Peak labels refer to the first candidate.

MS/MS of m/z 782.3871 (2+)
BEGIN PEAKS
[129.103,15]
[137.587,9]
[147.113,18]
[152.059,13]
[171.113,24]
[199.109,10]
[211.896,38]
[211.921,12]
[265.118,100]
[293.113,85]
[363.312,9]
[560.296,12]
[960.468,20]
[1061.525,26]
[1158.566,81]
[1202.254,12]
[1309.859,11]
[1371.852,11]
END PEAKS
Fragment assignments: 265.118 = a2 | 293.113 = b2 | 1158.566 = y11 | 1061.525 = y10 | 171.113 = internal PT-28 | 960.468 = y9 | 147.113 = y1 | 129.103 = y1-18 | 560.296 = y5 | 199.109 = internal PT
Best hit: EYLPTASNQGENLK
Estimated probability: 0.90
Modified residues: none; Chemical formula: C67H106N18O25; Source protein: Uncharacterized protein YwnB (ywnB, P71037); Position in protein: 124-137; Stretches of unproven order: E1-Y2, A6-Q9, G10-L13

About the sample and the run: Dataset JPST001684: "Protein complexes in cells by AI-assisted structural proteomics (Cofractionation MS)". Material from Bacillus subtilis subsp. subtilis str. 168 was analysed. Conditions of this sample: strain: 168. Protease used: trypsin. The spectra were recorded on Q Exactive.